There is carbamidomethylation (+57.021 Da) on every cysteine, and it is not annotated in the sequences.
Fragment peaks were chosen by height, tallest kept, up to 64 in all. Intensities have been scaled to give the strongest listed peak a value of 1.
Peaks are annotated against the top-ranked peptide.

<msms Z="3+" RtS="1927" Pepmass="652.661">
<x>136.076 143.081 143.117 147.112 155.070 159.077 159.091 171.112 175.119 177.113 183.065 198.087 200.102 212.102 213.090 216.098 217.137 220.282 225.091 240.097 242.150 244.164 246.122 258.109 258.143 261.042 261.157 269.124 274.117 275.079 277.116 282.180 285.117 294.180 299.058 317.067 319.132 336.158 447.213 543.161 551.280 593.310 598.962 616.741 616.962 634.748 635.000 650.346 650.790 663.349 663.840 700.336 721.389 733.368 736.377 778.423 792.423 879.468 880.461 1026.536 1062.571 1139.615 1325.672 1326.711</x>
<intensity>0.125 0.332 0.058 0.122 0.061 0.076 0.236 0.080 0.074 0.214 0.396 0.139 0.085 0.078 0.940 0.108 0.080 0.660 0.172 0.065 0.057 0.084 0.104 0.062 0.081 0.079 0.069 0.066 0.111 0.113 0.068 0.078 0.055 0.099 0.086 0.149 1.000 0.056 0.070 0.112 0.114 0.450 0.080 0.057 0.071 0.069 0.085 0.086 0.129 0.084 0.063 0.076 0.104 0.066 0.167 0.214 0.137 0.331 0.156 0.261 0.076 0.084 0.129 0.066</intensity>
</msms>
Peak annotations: b2 (143.081), y1 (147.112), imm(W) (159.091), AGS-H2O internal (198.087), b3 (200.102), AGS internal (216.098), b4-H2O (269.124), y2 (294.180), y5 (593.310), y12 2+ (663.349), y7 (778.423), y8 (879.468), y9 (1026.536), y10 (1139.615), y12 (1325.672)
Interpretation: AAGSASWGELFTGKPAMFK (0.99)
Modifications: none | Molecular formula: C90H134N22O25S | Matched intensity: 28% | Bond coverage: 10 of 18 | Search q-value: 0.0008 | Species: Saccharomyces cerevisiae | Observed mass: 1954.961 Da

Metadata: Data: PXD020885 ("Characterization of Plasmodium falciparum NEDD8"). Source organism: Saccharomyces cerevisiae. The sample: strain: BY4741; material: anti-HA immunoprecipitate of cell lysate; genotype: wild type; treatment: anti-HA immunoprecipitation; medium: YPD; extract: in-gel tryptic digest. Protease: trypsin. Recorded with HCD fragmentation (instrument: Q Exactive HF).